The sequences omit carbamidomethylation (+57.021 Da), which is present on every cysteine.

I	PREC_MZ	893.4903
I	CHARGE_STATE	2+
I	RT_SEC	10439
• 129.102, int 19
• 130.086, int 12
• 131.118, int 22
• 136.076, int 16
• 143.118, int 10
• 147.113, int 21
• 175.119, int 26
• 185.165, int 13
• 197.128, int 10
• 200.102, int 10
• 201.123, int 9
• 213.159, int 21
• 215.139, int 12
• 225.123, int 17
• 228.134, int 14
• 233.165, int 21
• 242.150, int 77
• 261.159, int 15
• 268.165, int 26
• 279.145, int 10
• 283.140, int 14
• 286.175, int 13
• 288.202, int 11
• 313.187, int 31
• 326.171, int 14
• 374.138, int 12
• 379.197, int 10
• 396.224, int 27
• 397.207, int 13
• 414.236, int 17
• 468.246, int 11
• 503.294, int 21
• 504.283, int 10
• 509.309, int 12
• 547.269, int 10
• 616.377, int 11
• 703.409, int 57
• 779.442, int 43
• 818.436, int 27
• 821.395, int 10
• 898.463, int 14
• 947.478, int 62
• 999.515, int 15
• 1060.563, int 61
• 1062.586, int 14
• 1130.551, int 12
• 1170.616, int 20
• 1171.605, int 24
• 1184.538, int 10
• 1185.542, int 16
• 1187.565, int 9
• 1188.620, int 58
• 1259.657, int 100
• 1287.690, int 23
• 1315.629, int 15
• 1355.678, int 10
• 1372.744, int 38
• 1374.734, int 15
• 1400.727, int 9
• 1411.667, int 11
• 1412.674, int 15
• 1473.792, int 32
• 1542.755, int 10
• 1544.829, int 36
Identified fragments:
y1 +R: 175.119
y2 +L: 288.202
y4 +SQ: 503.294
y5 +L: 616.377
y6 +S: 703.409
y7 +D: 818.436
y8 +E: 947.478
y9 +L: 1060.563
y10 +Q: 1188.620
y11 +A: 1259.657
y12 +L: 1372.744
y13 +T: 1473.792
y14 +A: 1544.829
b2 +LQ: 242.150
b3 +A: 313.187
b4 +T: 414.236
y10-17: 1171.605
b2-17: 225.123
b4-18: 396.224
b4-17: 397.207
b5-18: 509.309
int TL-18: 197.128
int QA: 200.102
int SL: 201.123
int TL: 215.139
int ATL-18: 268.165
int ATL: 286.175
Potential peptides: {"LQATLAQLEDSLSQLR": 0.99}
Modified residues: none; Chemical formula: C76H132N22O27; Matched intensity: 61%; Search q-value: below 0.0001; Protein: Si:ch211-243g18.2 (si:ch211-243g18.2, F6P9S6); Observed mass: 1784.966 Da; Order not fixed by the main ion series: L1-Q2, S13-Q14
Further peaks fit a co-eluting peptide: DDLRDVLATMGQLNVK (2+, m/z 894.47): y1 147.113, b8 898.463, b9 999.515, b10 1130.551, b11 1187.565, b12 1315.629, b14 1542.755

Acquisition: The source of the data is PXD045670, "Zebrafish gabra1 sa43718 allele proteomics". The sample analysed here came from Danio rerio. TCA precipitation, PreOmics iST tryptic digestion, C18 nanoLC (180 min gradient), Q Exactive Plus DDA top10 positive mode, label-free spectral counts. Conditions of this sample: material: whole brain homogenate. Proteolysis was carried out with trypsin.